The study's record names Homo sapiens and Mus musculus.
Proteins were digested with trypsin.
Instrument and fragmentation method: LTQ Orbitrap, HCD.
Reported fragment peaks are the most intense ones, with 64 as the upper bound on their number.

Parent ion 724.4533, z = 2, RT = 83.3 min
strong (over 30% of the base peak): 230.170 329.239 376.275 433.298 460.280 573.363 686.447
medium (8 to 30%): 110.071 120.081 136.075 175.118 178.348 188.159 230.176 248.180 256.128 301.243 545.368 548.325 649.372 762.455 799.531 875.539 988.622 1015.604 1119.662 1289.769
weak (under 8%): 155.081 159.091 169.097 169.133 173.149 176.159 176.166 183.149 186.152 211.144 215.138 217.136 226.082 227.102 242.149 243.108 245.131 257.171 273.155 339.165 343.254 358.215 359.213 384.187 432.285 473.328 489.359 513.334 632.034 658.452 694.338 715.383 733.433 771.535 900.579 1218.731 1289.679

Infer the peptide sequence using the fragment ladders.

From precursor m/z 724.4533 and charge 2+, the neutral mass comes to 1446.892 Da.

y ladder, read from the C-terminal end, beginning with water plus a proton (19.018):
y1 376.275: +357.257 = K(+229.16)
y2 433.298: +57.023 = G
y3 548.325: +115.027 = D
y4 649.372: +101.047 = T
y5 762.455: +113.083 = L/I
y6 875.539: +113.084 = L/I
y7 988.622: +113.083 = L/I
y8 1119.662: +131.040 = M
From the last y ion to the intact peptide (MH+): 328.24 = V with the terminal +229.16

Starting from a proton (1.007), the b series reads from the N-terminus:
b1 329.239: +328.232 = V with the terminal +229.16
b2 460.280: +131.041 = M
b3 573.363: +113.083 = L/I
b4 686.447: +113.084 = L/I
b5 799.531: +113.084 = L/I
b6 900.579: +101.048 = T
b7 1015.604: +115.025 = D
MH+ minus water minus the last b ion: 414.28 = maybe G + K(+229.16); order not shown

It matches [TMT6plex]-VMILITDGK[TMT6plex], which is 1446.889 Da by calculation. The masses do not tell L from I, so that choice is not read from the ladders.

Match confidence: 99%
Fragment matches: y(1) (376.275) | y(2) (433.298) | y(3) (548.325) | y(4) (649.372) | y(5) (762.455) | y(6) (875.539) | y(7) (988.622) | y(8) (1119.662) | b(1) (329.239) | b(2) (460.280) | b(3) (573.363) | b(4) (686.447) | b(5) (799.531) | b(6) (900.579) | b(7) (1015.604) | a(1) (301.243) | a(2) (432.285) | a(3) (545.368) | a(4) (658.452) | a(5) (771.535) | int IT (215.138) | int MI-CO (217.136) | int MI (245.131) | int MIL (358.215) | cleaved tag (230.170)